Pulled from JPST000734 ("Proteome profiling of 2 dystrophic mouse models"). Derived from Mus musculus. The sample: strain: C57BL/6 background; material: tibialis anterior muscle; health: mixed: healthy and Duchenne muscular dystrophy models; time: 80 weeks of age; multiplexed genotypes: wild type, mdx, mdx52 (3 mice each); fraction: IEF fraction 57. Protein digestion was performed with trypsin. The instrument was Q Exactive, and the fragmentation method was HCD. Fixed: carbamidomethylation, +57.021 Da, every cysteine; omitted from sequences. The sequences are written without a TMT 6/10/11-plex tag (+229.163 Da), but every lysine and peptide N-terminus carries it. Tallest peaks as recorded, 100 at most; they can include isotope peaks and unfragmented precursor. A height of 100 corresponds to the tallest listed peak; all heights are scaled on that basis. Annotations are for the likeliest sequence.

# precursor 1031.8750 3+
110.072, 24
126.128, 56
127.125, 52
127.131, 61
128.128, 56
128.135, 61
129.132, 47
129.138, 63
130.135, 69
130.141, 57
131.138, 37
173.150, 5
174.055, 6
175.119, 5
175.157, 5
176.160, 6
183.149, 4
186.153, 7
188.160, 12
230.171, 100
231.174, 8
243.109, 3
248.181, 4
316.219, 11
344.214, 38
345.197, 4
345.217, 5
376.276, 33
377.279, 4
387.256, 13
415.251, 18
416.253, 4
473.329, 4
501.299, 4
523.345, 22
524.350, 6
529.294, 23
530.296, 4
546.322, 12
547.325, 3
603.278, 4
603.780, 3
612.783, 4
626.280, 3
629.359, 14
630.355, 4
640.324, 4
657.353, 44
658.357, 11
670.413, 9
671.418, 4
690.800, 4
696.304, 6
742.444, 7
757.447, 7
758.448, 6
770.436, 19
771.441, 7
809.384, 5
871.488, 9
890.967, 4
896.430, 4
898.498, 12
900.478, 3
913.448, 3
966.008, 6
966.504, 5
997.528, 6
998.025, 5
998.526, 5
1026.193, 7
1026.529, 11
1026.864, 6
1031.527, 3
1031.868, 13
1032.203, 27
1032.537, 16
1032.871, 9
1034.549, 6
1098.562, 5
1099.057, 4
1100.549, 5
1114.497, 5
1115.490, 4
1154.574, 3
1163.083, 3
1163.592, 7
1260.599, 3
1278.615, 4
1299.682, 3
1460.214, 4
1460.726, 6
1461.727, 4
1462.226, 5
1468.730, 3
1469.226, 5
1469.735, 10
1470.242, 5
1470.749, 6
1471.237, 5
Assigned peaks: 126.128: reporter | 127.125: reporter | 127.131: reporter | 128.128: reporter | 128.135: reporter | 129.132: reporter | 129.138: reporter | 130.135: reporter | 130.141: reporter | 131.138: reporter | 230.171: cleaved tag | 231.174: cleaved tag isotope | 243.109: internal NQ | 316.219: a_1 | 344.214: b_1 | 345.217: b_1 isotope | 376.276: y_1 | 377.279: y_1 isotope | 387.256: a_2 | 415.251: b_2 | 416.253: b_2 isotope | 501.299: a_3 | 523.345: y_2 | 524.350: y_2 isotope | 529.294: b_3 | 530.296: b_3 isotope | 629.359: a_4 | 640.324: b_4-NH3 | 657.353: b_4 | 658.357: b_4 isotope | 670.413: y_3 | 671.418: y_3 isotope | 742.444: a_5 | 757.447: y_4 | 758.448: y_4 isotope | 770.436: b_5 | 771.441: b_5 isotope | 871.488: y_5 | 890.967: y_10++ | 898.498: b_6 | 966.008: b_13++ | 966.504: b_13++ isotope | 997.528: y_12++ | 998.025: y_12++ isotope | 998.526: y_12++ 2nd isotope | 1026.193: prec-NH3+++ | 1026.529: prec-NH3+++ isotope | 1026.864: prec-NH3+++ 2nd isotope | 1031.868: prec+++ | 1032.203: prec+++ isotope | 1032.537: prec+++ 2nd isotope | 1032.871: prec+++ 3rd isotope | 1034.549: y_6 | 1098.562: y_14++ | 1099.057: y_14++ isotope | 1100.549: b_8 | 1163.592: y_7 | 1260.599: y_8
Putative IDs:
  NANQIQSDNVYKD[Dehydrated]EYNSFFK 0.75